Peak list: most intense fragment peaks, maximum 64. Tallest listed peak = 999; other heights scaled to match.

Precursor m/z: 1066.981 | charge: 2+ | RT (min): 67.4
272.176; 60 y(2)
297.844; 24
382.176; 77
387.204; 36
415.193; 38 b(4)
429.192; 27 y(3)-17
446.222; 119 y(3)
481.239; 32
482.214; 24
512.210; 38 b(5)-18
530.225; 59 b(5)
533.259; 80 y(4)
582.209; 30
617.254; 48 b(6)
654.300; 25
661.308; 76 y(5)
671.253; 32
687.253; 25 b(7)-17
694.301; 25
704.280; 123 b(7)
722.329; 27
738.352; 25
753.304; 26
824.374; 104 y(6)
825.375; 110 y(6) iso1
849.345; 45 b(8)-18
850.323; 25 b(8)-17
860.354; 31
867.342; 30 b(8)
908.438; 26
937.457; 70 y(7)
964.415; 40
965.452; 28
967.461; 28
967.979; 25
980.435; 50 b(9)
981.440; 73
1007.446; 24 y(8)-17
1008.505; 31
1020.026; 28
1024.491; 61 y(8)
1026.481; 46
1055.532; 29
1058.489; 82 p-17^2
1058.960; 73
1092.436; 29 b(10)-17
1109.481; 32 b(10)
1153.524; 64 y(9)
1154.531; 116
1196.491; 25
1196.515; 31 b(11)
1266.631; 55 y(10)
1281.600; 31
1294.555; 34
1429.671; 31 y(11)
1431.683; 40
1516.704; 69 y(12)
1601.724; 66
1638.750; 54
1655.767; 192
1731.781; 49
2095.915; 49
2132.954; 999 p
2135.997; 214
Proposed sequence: NSNVDSSYLESLYQSC(+71.04)PR (0.99)
Theoretical neutral mass: 2131.9480 Da | Cleavages seen: 13 of 17 | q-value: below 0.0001 | From protein: Zinc finger CCCH-type antiviral protein 1 (ZC3HAV1, Q7Z2W4) | Location: 630-647 | Protein's organism: Homo sapiens | Precursor neutral mass: 2131.947 Da

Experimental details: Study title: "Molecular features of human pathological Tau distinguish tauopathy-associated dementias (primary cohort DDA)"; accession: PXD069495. Organism: Homo sapiens. Sample conditions: material: cerebral cortex; clinical group: Alzheimer disease; extract: sarkosyl-insoluble fraction. The digest was prepared with trypsin. The peptides were measured on timsTOF Pro.